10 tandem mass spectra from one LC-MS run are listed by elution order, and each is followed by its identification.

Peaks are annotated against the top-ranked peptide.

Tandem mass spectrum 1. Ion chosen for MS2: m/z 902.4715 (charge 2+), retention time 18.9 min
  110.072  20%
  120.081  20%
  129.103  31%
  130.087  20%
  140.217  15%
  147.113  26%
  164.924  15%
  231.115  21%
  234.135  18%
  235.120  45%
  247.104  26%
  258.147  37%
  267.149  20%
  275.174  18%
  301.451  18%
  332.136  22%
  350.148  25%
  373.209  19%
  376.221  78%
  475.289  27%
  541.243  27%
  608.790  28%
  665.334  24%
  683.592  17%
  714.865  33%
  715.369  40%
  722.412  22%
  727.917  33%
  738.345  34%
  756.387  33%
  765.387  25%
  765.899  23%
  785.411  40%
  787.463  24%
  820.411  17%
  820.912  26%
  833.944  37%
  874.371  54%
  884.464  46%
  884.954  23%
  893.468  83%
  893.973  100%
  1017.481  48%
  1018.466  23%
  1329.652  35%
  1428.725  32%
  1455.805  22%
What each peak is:
y1	147.113
y2	275.174
y3	376.221
y4	475.289
y7	787.463
y14++	785.411
y15++	833.944
b2	235.120
b3	350.148
b9	1017.481
b11++	608.790
b12	1329.652
b12++	665.334
b13	1428.725
b13++	714.865
b14++	765.387
y1-H2O	129.103
y1-NH3	130.087
y2-NH3	258.147
b3-H2O	332.136
b7-NH3	756.387
b15-H2O++	820.411
b15-NH3++	820.912
p-H2O++	893.468
immonium H	110.072
b13++ 13C	715.369
p-H2O++ 13C	893.973
Best candidate: HPDGLRPEDQAIVTQK
Est. probability: 99%
Competing matches: none
Mods: none | Chemical formula: C77H126N24O26 | Bond coverage: 9 of 15 | Protein match: Plasma retinol-binding protein II (rbp4, Q9PT95) | Species: Danio rerio | Neutral mass: 1802.928 Da

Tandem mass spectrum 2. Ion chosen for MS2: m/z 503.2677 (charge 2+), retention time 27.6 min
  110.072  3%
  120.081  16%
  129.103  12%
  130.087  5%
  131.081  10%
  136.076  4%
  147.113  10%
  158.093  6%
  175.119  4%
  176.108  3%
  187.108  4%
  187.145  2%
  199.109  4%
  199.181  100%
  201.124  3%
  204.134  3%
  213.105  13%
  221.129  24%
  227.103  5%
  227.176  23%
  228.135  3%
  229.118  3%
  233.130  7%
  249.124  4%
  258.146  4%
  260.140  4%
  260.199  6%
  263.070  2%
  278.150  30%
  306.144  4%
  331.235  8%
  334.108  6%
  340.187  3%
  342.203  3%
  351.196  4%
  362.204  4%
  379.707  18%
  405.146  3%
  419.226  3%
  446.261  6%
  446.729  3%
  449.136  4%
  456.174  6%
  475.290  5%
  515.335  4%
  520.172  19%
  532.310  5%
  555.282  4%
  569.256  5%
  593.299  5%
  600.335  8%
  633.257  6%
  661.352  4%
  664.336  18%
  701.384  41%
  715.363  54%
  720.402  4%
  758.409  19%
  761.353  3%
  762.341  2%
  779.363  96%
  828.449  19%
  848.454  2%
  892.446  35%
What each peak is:
y1	147.113
y2	260.199
y3	331.235
y4	446.261
y5	593.299
y6	664.336
y7	779.363
y8	892.446
y8++	446.729
b2	227.176
b3	342.203
y1-H2O	129.103
y1-NH3	130.087
y6-CH4SO	600.335
y7-CH4SO	715.363
y7-H2O	761.353
y7-NH3	762.341
y8-CH4SO	828.449
a2	199.181
internal LD-CO	201.124
internal LD	229.118
internal M[Oxidation]D	263.070
internal DAM[Oxidation]	334.108
internal AM[Oxidation]DA	405.146
internal DAM[Oxidation]D	449.136
Best candidate: ILDAM[Oxidation]DAIK
Est. probability: 99%
Competing matches: none
Mods: oxidation on M5 | Chemical formula: C43H76N10O15S | Bond coverage: 8 of 8 | Protein match: Carbonic anhydrase (ca2, A0A8M1PBD2) | Species: Danio rerio | Neutral mass: 1004.521 Da

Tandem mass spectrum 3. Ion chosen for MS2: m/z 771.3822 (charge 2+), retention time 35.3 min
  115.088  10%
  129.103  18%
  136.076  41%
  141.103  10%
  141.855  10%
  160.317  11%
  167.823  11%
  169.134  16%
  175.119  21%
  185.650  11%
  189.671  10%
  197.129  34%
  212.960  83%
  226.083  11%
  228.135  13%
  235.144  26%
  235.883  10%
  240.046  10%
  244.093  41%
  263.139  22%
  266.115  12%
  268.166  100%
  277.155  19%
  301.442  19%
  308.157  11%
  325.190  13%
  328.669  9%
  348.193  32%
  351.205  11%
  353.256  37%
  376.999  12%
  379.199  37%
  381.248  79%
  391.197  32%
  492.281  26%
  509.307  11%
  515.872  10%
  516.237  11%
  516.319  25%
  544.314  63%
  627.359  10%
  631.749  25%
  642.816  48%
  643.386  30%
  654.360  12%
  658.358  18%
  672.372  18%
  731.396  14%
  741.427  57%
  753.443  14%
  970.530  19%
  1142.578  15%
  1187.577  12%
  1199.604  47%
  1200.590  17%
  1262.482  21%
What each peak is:
y1	175.119
y6	741.427
y8	970.530
y10	1142.578
y11	1199.604
b2	244.093
b2-H2O	226.083
Best candidate: ENVGGDTQPDQLIR
Est. probability: 90%
Competing matches: none
Mods: none | Chemical formula: C63H104N20O25 | Bond coverage: 6 of 13 | Protein match: Ubiquitin-conjugating enzyme E2 C isoform X1 (ube2c, A0AC58JRW0) | Species: Danio rerio | Neutral mass: 1540.750 Da

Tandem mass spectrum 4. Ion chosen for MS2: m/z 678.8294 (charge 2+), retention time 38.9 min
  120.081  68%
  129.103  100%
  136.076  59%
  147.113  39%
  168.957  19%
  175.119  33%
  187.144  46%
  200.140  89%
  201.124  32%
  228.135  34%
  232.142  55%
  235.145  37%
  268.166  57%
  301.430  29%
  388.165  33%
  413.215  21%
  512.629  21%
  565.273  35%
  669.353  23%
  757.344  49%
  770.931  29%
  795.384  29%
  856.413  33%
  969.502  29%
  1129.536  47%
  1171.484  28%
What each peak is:
y1	175.119
y2	232.142
y6	757.344
y7	856.413
y8	969.502
y9	1129.536
y9++	565.273
b2	228.135
b3	388.165
a2	200.140
Best candidate: NIC[Carbamidomethyl]IVHC[Carbamidomethyl]LDGR
Est. probability: 99%
Competing matches: none
Mods: carbamidomethylation on C3 and carbamidomethylation on C7 | Chemical formula: C55H93N19O17S2 | Bond coverage: 6 of 10 | Protein match: Cyclin-G-associated kinase isoform X1 (gak, A0ACD6B7L2) | Species: Danio rerio | Neutral mass: 1355.644 Da

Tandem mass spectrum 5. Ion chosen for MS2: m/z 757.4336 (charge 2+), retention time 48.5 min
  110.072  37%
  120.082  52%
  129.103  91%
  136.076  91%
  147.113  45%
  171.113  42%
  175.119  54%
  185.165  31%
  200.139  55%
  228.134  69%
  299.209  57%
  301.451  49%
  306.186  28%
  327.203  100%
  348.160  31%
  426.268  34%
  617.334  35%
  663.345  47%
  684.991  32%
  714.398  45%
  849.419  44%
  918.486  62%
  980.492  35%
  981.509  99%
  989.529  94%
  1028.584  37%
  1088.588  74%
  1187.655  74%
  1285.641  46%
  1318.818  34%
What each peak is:
y1	147.113
y9	918.486
y10	989.529
y11	1088.588
y12	1187.655
b2	171.113
b3	228.134
b4	327.203
b5	426.268
y1-H2O	129.103
y3-H2O	299.209
a3	200.139
Best candidate: AVGVVVATGVNTEIGK
Est. probability: 90%
Competing matches: none
Mods: none | Chemical formula: C66H116N18O22 | Bond coverage: 7 of 15 | Protein match: Sarcoplasmic/endoplasmic reticulum calcium ATPase 2b isoform X1 (atp2a2b, A0ACD6B7I4) | Species: Danio rerio | Neutral mass: 1512.853 Da

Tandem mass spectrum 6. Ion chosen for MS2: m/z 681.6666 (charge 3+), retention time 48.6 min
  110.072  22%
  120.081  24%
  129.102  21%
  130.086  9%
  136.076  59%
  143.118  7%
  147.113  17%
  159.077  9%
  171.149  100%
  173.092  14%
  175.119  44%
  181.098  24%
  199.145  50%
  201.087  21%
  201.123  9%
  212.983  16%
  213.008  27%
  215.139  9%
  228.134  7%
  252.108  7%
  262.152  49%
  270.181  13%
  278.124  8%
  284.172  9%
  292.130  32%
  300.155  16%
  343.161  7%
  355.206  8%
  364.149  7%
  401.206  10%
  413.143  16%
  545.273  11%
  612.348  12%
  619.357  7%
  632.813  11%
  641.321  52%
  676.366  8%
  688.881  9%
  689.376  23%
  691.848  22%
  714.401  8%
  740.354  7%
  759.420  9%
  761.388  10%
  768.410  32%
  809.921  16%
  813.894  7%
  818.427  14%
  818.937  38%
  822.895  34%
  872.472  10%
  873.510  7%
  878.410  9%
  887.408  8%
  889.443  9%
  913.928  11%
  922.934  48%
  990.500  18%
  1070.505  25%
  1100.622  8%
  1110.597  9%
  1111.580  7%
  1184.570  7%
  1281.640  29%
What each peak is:
y1	147.113
y7	761.388
y8	889.443
y9	990.500
y11	1184.570
y12	1281.640
y12++	641.321
y13++	691.848
y15++	822.895
y16++	887.408
y17++	922.934
b2	199.145
b3	270.181
y1-H2O	129.102
y1-NH3	130.086
y14-H2O++	740.354
y15-H2O++	813.894
y16-H2O++	878.410
y17-H2O++	913.928
b12-H2O++	632.813
a2	171.149
internal AE-CO	173.092
internal AE	201.087
internal VAE	300.155
internal FDT	364.149
immonium H	110.072
immonium F	120.081
Best candidate: VVAEFDTPGHTQSWGNGIK
Est. probability: 99%
Competing matches: none
Mods: none | Chemical formula: C91H135N25O29 | Bond coverage: 10 of 18 | Protein match: Beta-hexosaminidase (hexb, A0A8M2BJ34) | Species: Danio rerio | Neutral mass: 2041.978 Da

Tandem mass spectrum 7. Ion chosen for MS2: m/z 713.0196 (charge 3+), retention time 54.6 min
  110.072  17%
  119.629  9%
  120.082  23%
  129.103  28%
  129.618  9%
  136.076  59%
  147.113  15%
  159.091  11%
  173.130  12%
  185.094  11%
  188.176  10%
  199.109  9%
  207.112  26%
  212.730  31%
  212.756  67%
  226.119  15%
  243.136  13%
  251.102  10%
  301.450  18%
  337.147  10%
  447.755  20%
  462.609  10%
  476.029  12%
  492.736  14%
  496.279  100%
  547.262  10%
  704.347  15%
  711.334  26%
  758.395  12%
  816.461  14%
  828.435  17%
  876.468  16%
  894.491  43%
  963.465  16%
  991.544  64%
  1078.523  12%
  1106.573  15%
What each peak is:
y1	147.113
y3++	199.109
y8	894.491
y8++	447.755
y9	991.544
y9++	496.279
y10	1106.573
y1-H2O	129.103
y8-H2O	876.468
a2	207.112
internal SP	185.094
internal PQ	226.119
internal YS	251.102
internal PQEQLD	711.334
immonium Y	136.076
Best candidate: AYNSPQEQLDPPVTSIYSK
Est. probability: 90%
Competing matches: none
Mods: none | Chemical formula: C95H145N23O33 | Bond coverage: 5 of 18 | Protein match: Si:busm1-266f07.2 protein (mhc2daa, Q4KM20) | Species: Danio rerio | Neutral mass: 2136.037 Da

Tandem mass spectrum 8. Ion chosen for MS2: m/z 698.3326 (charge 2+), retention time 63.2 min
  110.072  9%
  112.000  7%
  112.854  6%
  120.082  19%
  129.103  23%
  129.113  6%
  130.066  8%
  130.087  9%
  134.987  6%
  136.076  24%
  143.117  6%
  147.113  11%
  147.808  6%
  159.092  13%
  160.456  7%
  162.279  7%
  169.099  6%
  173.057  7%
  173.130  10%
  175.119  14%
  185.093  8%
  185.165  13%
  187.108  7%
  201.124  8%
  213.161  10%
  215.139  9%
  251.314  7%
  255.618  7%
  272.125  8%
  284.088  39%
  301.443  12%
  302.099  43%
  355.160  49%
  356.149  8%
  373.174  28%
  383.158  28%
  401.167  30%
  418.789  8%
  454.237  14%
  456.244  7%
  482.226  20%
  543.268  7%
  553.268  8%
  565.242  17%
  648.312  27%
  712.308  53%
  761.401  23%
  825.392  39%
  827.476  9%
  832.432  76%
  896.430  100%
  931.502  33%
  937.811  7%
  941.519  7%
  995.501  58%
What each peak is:
y1	175.119
y4	565.242
y5	712.308
y6	825.392
y7	896.430
y8	995.501
b3	302.099
b4	401.167
y5-CH4SO	648.312
y7-CH4SO	832.432
y8-CH4SO	931.502
b3-H2O	284.088
b4-H2O	383.158
b5-H2O	482.226
a4	373.174
internal GD	173.057
internal GDV	272.125
immonium F	120.082
immonium R	129.113
Best candidate: EGDVVALFM[Oxidation]ENR
Est. probability: 99%
Competing matches: none
Mods: oxidation on M9 | Chemical formula: C59H94N16O21S | Bond coverage: 7 of 11 | Protein match: Arachidonate--CoA ligase (slc27a4, Q567D7) | Species: Danio rerio | Neutral mass: 1394.651 Da

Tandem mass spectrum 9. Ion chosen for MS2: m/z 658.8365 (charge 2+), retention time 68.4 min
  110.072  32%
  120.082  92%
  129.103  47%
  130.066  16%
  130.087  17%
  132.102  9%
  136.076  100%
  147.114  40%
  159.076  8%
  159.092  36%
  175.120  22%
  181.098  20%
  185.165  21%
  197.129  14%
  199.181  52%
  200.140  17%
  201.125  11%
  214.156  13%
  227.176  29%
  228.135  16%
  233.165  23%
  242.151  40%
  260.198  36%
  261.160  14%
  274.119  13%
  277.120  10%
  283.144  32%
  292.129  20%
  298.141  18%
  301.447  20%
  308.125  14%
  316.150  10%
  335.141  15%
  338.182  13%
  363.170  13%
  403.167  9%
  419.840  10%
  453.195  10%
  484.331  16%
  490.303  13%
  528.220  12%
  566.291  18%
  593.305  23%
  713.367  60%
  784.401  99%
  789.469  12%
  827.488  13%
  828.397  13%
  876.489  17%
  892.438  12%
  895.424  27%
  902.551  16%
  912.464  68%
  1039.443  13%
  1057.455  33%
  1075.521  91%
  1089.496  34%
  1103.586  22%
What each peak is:
y1	175.120
y2	338.182
y4	566.291
y5	713.367
y6	784.401
y7	912.464
y8	1075.521
b3	242.151
y7-NH3	895.424
a3	214.156
internal FE	277.120
internal YQ	292.129
internal YQA	363.170
immonium F	120.082
immonium Y	136.076
Best candidate: GAIYQAFEVYR
Est. probability: 99%
Competing matches: none
Mods: none | Chemical formula: C62H89N15O17 | Bond coverage: 7 of 10 | Protein match: Meprin A, alpha (PABA peptide hydrolase), tandem duplicate 1 isoform X1 (mep1a.1, A0AC58I2X8) | Species: Danio rerio | Neutral mass: 1315.658 Da

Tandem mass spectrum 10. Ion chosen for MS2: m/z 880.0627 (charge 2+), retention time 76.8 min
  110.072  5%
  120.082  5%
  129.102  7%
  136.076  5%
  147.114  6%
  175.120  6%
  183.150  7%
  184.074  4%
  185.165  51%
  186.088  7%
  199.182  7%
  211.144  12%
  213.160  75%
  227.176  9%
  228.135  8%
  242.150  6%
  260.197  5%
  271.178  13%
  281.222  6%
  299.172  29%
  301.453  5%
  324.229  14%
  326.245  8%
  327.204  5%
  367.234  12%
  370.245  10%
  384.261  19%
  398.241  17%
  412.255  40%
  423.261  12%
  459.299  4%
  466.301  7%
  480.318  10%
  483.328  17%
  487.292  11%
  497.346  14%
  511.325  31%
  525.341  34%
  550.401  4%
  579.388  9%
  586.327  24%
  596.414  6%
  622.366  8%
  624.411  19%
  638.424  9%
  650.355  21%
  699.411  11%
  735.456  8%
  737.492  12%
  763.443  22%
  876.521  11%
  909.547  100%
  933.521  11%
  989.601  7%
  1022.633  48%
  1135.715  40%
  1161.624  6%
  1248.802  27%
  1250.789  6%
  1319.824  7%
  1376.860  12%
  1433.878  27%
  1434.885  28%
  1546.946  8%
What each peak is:
y1	147.114
y2	260.197
y3	423.261
y4	586.327
y5	699.411
y7	909.547
y8	1022.633
y9	1135.715
y10	1248.802
y11	1319.824
y12	1376.860
y13	1433.878
b2	213.160
b3	326.245
b6	511.325
b7	624.411
b8	737.492
y1-H2O	129.102
a2	185.165
a6	483.328
a7	596.414
internal IP-CO	183.150
internal GGA	186.088
internal LL-CO	199.182
internal IP	211.144
internal LL	227.176
internal LGG	228.135
internal GAL	242.150
internal LGGA	299.172
internal LIP	324.229
internal PLIY	487.292
internal PLIYY	650.355
internal PLIYYI	763.443
immonium Y	136.076
y13 13C	1434.885
Best candidate: VLLGGALLIPLIYYIK
Est. probability: 99%
Competing matches: none
Mods: none | Chemical formula: C89H147N17O19 | Bond coverage: 13 of 15 | Protein match: Cytochrome c1, heme protein, mitochondrial (cyc1, Q3B7R0) | Species: Danio rerio | Neutral mass: 1758.111 Da

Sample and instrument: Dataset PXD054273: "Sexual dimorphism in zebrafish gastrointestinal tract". The analysed material came from Danio rerio. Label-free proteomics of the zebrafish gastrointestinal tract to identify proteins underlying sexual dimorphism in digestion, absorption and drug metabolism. Enzyme: trypsin. The fragmentation method was HCD, and the measurements were made on Q Exactive HF.